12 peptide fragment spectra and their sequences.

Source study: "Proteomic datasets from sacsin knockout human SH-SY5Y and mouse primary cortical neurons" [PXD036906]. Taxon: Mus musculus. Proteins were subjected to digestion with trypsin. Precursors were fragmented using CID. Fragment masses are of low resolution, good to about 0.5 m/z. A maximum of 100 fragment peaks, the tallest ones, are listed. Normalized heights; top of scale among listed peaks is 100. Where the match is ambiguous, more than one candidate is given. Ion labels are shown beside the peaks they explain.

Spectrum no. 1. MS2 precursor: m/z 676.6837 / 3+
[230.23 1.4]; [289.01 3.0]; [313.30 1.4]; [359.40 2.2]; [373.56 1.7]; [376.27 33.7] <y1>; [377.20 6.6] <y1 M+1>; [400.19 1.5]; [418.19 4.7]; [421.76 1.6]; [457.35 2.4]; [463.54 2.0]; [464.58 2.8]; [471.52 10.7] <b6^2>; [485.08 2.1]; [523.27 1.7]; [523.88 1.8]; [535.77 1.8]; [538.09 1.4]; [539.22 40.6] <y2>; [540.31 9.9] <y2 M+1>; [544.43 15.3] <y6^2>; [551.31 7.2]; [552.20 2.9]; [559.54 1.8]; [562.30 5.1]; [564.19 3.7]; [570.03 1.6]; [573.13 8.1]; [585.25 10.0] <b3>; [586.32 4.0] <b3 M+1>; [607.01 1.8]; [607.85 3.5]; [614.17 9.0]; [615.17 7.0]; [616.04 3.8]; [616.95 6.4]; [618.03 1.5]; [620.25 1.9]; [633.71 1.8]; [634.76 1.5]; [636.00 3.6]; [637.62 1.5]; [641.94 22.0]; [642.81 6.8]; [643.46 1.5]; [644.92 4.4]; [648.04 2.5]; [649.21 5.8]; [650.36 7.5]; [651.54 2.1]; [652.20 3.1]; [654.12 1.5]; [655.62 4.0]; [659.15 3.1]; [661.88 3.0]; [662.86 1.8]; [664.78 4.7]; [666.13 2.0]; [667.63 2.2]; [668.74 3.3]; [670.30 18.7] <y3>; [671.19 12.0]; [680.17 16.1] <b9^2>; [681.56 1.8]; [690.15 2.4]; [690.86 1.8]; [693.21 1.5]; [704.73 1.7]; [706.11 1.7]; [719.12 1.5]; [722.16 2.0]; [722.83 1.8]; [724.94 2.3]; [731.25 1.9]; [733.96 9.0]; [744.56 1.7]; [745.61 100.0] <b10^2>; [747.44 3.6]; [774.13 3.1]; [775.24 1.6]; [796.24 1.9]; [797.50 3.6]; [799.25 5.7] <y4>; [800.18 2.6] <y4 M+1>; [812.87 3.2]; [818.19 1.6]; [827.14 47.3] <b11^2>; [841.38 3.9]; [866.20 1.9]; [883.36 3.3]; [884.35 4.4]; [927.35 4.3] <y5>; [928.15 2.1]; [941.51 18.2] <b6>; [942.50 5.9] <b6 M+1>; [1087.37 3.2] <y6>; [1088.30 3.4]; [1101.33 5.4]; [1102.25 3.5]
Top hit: (+229.16)-ELLC(+57.02)PVC(+57.02)QEMYK(+229.16)
Certainty: 99%
Error: -0.1 ppm
Protein: Tripartite motif-containing protein 46 (Trim46, Q7TNM2)

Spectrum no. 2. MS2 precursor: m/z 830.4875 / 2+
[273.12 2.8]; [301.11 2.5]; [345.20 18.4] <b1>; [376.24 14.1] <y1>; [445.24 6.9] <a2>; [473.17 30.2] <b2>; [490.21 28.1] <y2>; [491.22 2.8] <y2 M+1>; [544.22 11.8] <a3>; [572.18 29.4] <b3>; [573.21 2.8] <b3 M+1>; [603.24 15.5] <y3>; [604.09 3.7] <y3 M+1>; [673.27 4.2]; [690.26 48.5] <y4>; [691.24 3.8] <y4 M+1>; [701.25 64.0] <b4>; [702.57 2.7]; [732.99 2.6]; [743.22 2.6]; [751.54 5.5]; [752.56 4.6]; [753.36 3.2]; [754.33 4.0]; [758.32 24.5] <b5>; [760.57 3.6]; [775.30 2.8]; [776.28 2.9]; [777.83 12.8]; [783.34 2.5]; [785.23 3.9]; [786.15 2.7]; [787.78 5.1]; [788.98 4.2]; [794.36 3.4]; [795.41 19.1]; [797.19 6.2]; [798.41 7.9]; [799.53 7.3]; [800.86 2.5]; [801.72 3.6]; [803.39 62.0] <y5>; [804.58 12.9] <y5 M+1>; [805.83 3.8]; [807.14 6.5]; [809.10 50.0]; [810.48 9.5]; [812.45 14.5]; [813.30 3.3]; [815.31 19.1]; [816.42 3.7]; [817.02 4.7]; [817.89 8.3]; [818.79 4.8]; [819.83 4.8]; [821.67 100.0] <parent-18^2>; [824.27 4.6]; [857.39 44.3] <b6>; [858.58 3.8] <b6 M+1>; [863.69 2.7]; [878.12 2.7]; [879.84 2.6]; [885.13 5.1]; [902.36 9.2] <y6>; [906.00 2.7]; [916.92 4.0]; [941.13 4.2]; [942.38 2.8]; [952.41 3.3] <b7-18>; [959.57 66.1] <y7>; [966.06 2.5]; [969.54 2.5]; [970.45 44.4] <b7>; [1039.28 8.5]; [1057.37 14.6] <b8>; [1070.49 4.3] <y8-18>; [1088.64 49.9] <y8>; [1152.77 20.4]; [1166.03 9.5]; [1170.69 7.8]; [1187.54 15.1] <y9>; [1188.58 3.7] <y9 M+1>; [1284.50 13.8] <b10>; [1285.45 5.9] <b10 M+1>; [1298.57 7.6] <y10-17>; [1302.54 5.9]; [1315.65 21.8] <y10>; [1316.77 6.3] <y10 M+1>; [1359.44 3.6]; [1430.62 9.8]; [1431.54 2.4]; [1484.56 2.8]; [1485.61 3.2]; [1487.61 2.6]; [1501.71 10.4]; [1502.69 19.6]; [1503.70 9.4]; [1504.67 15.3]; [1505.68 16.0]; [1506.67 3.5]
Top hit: (+229.16)-DQVEGVLSINK(+229.16)
Certainty: 99%
Error: -0.3 ppm
Protein: DnaJ homolog subfamily B member 14 (Dnajb14, Q149L6)

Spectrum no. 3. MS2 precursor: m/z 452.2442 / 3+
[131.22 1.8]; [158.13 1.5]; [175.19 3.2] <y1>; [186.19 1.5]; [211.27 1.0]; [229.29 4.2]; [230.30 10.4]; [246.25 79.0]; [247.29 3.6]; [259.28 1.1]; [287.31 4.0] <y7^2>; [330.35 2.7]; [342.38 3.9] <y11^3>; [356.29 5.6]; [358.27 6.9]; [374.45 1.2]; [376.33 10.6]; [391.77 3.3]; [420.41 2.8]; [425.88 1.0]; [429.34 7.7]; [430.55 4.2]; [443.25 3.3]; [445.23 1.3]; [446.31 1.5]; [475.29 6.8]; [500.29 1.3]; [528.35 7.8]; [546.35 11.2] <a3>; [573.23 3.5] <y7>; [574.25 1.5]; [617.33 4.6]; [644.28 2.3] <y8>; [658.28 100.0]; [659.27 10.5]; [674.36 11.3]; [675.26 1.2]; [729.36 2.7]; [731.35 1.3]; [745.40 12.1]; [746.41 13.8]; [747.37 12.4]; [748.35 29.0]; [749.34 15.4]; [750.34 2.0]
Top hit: (+229.16)-TWGHAGAAAAGR
Certainty: 90%
Error: +0.2 ppm
Protein: Kelch-like protein 26 (Klhl26, Q8BGY4)

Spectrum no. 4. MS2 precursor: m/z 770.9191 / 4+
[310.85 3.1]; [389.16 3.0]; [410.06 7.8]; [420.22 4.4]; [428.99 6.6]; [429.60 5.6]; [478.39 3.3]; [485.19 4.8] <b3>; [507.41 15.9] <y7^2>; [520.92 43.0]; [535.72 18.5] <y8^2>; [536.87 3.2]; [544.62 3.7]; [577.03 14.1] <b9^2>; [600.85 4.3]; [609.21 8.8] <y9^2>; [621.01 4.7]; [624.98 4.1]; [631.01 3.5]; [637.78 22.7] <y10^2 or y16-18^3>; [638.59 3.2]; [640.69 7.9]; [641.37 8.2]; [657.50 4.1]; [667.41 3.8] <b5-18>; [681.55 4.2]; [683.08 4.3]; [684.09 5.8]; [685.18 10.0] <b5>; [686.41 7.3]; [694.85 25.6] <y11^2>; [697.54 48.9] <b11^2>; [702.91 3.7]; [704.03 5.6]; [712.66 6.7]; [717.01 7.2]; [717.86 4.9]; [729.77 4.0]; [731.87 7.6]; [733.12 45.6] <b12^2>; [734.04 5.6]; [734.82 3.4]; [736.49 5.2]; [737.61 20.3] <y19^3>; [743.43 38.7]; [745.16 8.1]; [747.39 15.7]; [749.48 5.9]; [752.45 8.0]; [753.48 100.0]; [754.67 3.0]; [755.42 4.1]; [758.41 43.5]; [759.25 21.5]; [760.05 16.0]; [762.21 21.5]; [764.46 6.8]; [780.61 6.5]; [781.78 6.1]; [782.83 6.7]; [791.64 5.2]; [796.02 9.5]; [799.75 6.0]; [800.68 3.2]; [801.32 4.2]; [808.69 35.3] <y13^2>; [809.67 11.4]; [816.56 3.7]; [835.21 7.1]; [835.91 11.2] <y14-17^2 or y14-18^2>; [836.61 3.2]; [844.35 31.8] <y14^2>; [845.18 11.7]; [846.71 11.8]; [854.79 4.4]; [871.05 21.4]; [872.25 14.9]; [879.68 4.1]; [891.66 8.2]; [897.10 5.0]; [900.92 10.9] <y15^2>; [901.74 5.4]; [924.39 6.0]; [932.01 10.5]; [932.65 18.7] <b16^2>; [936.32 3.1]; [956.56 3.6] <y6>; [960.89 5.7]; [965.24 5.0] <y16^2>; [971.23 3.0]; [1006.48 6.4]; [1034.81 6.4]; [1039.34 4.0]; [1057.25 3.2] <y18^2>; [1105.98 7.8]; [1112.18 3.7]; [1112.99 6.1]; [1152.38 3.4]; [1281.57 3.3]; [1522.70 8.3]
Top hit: (+229.16)-AALEAWPALQIAVENGFGGVHSQEK(+229.16)
Certainty: 99%
Error: -0.8 ppm
Protein: Pre-rRNA-processing protein TSR2 homolog (Tsr2, Q8C8T8)

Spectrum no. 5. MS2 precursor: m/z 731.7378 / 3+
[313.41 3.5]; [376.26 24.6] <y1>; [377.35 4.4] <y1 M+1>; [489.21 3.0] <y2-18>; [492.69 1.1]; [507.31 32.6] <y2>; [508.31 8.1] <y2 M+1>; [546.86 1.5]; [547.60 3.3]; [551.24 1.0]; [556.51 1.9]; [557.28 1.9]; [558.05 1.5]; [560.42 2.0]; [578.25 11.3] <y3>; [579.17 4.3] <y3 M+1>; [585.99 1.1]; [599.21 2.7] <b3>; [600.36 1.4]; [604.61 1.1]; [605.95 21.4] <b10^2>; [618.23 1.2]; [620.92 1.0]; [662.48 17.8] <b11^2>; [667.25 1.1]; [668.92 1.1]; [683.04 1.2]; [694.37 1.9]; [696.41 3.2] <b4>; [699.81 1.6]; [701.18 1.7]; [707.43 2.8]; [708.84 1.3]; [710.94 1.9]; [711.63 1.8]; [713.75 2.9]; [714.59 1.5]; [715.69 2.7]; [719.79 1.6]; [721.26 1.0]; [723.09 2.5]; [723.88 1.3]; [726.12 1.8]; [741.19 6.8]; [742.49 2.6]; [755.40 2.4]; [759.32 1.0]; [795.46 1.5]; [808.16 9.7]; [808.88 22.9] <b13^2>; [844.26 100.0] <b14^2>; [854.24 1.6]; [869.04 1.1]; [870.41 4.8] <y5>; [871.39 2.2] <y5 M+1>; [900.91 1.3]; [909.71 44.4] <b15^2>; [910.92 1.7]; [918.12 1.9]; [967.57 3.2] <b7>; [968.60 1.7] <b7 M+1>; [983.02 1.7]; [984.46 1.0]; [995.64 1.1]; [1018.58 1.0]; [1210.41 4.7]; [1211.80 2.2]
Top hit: (+229.16)-LQQPEAASGVLEYAMK(+229.16)
Certainty: 99%
Error: -0.1 ppm
Protein: Serine/threonine-protein kinase mTOR (Mtor, Q9JLN9)

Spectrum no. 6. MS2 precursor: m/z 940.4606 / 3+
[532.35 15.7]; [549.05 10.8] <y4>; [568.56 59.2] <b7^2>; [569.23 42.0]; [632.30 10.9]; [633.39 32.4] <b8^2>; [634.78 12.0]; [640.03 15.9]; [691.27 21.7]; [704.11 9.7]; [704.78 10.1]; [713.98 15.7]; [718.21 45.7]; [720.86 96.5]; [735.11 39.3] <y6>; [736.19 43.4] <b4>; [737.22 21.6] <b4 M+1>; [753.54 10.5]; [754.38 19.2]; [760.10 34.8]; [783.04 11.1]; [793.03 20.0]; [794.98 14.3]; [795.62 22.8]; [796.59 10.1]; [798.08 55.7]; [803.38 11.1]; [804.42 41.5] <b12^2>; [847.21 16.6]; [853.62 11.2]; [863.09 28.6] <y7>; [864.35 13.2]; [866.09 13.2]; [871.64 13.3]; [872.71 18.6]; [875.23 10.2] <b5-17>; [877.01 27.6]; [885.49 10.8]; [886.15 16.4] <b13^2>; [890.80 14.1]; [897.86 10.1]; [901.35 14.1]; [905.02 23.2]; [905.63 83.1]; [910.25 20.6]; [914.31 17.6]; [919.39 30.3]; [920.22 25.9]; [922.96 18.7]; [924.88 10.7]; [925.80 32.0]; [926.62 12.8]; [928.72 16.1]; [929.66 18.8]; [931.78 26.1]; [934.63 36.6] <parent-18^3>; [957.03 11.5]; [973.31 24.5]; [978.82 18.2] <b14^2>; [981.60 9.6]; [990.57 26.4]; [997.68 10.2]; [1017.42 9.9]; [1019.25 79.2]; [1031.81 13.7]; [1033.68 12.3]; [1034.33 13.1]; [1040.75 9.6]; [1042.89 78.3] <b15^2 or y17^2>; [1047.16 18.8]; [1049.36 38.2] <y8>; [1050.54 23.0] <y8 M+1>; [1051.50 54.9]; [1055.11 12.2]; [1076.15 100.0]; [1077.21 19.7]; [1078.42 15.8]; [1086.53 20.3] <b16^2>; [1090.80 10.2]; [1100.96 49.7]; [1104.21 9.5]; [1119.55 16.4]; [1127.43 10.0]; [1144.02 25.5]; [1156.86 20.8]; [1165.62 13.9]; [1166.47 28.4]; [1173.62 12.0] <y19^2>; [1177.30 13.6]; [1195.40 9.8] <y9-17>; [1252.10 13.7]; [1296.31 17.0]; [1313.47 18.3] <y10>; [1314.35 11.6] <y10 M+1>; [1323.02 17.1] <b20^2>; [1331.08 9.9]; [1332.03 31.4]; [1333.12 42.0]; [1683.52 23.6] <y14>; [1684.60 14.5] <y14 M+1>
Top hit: (+229.16)-LMFDREDEGLATYWQSVTWSR
Certainty: 99%
Error: +0.4 ppm
Protein: Netrin-G2 (Ntng2, Q8R4F1)

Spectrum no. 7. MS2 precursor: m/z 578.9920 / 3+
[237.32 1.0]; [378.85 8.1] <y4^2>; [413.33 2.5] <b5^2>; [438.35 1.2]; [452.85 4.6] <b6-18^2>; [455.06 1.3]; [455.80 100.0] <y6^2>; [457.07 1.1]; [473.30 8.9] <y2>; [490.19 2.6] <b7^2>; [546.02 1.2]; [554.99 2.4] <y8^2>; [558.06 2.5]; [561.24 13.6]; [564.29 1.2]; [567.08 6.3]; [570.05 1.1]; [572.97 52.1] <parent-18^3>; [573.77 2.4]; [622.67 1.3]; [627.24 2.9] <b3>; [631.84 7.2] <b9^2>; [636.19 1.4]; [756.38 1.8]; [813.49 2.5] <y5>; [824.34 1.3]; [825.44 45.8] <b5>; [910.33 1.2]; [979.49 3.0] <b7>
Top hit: (+229.16)-SFYPTPGPWPK(+229.16)
Certainty: 99%
Error: -0.3 ppm
Protein: Microtubule cross-linking factor 3 (Mtcl3, Q6NZL0)

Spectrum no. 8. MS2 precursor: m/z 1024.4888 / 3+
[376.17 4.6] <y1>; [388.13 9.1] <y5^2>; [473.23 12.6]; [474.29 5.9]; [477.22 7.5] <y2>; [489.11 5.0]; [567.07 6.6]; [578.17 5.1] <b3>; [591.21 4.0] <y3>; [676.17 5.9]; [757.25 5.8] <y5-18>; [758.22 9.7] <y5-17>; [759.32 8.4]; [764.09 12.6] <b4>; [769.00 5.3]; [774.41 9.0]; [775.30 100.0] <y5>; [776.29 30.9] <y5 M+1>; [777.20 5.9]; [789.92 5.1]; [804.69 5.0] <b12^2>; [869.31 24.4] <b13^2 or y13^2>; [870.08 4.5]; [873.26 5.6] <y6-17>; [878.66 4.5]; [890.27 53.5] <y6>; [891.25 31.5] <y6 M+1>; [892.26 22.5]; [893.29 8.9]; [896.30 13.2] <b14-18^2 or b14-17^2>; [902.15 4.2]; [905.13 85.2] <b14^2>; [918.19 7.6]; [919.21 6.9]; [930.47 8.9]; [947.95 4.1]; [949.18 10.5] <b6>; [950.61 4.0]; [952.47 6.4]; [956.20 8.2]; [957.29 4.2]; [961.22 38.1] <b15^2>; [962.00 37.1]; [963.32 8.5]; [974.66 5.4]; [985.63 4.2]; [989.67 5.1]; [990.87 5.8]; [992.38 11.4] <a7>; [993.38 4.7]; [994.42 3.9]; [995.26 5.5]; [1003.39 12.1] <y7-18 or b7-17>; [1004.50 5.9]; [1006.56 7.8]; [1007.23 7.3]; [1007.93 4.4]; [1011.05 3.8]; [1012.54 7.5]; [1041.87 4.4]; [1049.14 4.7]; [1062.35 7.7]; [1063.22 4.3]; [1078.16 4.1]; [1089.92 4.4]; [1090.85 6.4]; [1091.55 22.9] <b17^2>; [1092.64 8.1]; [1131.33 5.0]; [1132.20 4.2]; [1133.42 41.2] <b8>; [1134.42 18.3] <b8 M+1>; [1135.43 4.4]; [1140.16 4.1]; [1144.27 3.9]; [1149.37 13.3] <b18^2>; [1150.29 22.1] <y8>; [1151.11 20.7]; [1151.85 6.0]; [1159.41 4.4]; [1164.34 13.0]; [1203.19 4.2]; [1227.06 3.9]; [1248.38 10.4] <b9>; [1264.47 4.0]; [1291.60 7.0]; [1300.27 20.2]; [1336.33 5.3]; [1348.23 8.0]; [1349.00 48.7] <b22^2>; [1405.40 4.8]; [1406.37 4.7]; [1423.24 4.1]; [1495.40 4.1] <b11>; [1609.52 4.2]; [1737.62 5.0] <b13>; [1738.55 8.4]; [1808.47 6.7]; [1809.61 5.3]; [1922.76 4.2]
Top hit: (+229.16)-M(+15.99)SNWQGAIDSC(+57.02)LEALEMDPSNTK(+229.16)
Certainty: 99%
Error: -0.2 ppm
Protein: Peptidyl-prolyl cis-trans isomerase D (Ppid, Q9CR16)

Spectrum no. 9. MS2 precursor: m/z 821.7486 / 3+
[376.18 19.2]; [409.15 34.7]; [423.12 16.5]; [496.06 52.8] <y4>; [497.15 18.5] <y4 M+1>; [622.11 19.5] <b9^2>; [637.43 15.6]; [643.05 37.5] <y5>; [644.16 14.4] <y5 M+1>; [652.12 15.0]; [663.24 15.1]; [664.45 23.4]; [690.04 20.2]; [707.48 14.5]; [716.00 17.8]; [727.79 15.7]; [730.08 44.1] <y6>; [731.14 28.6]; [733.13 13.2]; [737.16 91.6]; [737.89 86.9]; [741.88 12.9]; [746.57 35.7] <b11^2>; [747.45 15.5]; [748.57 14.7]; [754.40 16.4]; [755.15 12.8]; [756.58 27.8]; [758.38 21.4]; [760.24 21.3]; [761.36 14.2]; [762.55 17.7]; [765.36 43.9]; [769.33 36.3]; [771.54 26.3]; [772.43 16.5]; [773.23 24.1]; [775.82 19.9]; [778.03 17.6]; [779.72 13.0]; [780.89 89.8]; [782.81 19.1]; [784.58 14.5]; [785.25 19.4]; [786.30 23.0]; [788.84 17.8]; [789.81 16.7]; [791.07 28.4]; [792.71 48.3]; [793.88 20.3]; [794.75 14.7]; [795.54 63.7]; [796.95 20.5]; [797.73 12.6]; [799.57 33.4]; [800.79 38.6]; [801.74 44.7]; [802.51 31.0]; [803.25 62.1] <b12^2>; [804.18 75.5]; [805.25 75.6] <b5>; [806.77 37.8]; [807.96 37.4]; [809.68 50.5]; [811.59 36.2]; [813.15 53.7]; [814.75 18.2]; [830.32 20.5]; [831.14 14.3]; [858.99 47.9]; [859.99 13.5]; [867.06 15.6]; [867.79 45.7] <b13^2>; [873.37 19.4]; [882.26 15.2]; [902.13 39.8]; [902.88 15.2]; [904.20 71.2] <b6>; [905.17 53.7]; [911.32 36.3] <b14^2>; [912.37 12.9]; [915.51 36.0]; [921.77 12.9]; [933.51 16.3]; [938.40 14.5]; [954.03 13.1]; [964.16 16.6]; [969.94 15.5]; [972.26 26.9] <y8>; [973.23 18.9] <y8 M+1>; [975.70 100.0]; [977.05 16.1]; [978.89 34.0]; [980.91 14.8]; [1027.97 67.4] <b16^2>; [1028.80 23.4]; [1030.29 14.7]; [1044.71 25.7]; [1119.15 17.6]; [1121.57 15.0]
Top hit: (+229.16)-FLEGEVPLETFLESFSSM(+15.99)R
Certainty: 90%
Error: -0.1 ppm
Protein: Vacuolar protein sorting-associated protein 37C (Vps37c, Q8R105)

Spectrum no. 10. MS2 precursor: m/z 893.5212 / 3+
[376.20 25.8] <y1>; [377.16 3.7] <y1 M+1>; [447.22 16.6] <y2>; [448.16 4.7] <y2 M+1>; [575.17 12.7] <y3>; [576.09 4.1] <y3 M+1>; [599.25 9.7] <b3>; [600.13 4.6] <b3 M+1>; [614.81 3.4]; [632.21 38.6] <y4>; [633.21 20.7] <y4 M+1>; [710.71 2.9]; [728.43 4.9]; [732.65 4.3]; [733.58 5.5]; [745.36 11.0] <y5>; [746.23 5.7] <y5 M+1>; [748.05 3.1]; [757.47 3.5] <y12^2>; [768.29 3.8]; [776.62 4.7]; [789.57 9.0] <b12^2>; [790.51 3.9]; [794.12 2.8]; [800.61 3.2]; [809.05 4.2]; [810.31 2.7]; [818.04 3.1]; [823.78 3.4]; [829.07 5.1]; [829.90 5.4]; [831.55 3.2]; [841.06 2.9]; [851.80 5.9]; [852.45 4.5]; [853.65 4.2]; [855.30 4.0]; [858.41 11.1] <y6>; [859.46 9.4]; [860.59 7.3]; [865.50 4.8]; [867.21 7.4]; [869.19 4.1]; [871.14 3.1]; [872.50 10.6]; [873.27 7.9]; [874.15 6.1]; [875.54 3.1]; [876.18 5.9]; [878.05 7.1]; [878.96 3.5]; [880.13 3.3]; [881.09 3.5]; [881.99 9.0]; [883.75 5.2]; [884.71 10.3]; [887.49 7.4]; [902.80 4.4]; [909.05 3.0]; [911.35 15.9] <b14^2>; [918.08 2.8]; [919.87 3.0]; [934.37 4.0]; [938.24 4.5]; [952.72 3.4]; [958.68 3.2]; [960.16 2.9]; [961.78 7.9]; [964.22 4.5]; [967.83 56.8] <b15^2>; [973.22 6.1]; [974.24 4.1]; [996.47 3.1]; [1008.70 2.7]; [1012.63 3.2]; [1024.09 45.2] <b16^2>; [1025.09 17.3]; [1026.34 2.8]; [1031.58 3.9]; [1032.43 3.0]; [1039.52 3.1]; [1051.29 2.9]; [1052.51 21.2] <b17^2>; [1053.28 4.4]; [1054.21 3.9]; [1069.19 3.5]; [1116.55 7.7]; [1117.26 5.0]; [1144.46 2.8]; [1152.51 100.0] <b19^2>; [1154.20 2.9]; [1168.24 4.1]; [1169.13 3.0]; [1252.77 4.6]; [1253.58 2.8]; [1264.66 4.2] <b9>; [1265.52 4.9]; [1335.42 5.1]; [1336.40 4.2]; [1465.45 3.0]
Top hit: (+229.16)-QIQPLELNVAELQDLLGQAK(+229.16)
Certainty: 99%
Error: -0.1 ppm
Protein: Microtubule-actin cross-linking factor 1, isoforms 1/2/3/4 (Macf1, Q9QXZ0)

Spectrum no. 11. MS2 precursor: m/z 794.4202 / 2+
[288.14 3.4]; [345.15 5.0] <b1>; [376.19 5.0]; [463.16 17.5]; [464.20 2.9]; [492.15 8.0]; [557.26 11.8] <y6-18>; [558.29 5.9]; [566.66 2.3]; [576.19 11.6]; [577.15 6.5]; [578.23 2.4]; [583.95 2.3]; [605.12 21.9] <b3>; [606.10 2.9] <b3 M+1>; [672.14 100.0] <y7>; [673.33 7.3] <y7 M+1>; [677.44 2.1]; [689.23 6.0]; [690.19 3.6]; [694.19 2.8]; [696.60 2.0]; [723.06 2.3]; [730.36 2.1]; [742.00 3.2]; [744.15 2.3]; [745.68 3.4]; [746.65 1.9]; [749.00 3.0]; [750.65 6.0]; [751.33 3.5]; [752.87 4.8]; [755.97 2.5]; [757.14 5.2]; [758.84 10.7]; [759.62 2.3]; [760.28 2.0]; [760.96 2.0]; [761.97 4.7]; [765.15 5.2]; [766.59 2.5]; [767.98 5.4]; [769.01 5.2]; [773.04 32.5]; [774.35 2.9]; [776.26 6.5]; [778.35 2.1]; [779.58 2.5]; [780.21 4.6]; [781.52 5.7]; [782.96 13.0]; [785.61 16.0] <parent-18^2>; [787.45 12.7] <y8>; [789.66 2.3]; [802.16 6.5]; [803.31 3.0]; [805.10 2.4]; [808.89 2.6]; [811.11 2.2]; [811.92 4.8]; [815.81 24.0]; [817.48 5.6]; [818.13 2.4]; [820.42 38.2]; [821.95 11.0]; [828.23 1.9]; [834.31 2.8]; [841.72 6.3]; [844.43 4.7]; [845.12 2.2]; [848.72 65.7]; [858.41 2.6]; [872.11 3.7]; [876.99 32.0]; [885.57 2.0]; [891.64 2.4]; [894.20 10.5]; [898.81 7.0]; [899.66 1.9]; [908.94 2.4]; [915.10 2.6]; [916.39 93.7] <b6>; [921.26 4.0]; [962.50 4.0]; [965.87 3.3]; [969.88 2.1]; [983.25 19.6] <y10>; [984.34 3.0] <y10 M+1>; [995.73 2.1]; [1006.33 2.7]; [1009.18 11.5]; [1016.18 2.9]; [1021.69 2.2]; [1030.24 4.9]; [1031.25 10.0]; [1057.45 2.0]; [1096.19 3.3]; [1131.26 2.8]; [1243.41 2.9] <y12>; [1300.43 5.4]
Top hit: (+229.16)-DFLPVDPAASNGR
Certainty: 90%
Error: +0.2 ppm
Protein: Receptor-type tyrosine-protein phosphatase F (Ptprf, A2A8L5)

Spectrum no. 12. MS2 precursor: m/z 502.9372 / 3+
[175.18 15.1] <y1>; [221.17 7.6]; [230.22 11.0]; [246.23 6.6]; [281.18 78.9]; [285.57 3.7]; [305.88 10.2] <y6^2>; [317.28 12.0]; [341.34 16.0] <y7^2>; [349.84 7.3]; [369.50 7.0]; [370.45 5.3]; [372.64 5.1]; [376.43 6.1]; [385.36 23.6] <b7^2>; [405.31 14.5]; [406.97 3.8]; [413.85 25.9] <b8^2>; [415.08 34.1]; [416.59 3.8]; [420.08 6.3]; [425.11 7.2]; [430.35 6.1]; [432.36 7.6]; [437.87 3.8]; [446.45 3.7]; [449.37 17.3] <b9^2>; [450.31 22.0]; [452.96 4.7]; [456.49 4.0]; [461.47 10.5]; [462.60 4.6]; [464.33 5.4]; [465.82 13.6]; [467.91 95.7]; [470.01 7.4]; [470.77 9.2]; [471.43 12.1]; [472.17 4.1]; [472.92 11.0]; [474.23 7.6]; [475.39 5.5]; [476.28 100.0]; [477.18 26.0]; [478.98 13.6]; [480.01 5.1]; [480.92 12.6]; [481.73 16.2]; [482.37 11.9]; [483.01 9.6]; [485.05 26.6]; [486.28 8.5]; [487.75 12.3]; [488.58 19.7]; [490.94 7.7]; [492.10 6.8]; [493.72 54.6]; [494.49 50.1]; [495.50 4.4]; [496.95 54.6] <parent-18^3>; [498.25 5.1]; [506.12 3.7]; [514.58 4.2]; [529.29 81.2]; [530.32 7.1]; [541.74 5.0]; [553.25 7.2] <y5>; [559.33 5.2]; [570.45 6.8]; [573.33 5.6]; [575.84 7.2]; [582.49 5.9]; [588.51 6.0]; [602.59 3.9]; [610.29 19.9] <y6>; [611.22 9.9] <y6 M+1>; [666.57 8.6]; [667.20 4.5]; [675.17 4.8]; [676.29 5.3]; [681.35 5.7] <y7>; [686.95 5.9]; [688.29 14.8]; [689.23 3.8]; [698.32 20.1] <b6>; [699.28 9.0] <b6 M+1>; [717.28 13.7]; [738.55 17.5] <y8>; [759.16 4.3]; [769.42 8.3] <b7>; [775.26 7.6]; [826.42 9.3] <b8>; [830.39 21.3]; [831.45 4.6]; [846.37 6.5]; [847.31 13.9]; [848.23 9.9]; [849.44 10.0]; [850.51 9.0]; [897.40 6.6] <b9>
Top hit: (+229.16)-AGPGGEAGAGGALHR
Certainty: 99%
Error: -0.3 ppm